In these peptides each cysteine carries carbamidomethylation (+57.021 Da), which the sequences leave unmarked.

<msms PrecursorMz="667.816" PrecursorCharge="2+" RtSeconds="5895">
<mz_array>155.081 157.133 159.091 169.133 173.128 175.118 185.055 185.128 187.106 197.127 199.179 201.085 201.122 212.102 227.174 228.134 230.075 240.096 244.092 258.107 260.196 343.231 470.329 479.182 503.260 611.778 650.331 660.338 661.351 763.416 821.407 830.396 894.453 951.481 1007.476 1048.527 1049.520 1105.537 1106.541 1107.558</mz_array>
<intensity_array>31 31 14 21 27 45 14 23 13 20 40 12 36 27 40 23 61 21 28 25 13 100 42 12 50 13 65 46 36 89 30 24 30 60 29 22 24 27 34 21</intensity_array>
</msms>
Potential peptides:
  DNGPGMLFCPVK (confidence 0.99)
Cleavages seen: 8 of 11
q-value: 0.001
Precursor neutral mass: 1333.617 Da
Residues whose order the peaks leave open: D1-N2, P10-K12
Peaks accounted for:
int. GPG 212.102
b_2 230.075
y_3 343.231
y_4 503.260
y_5 650.331
y_6 763.416
y_7 894.453
y_8 951.481
y_9 1048.527
y_10 1105.537
y_10 isotope 1106.541

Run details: Proteolysis was carried out with trypsin. The data come from Q Exactive.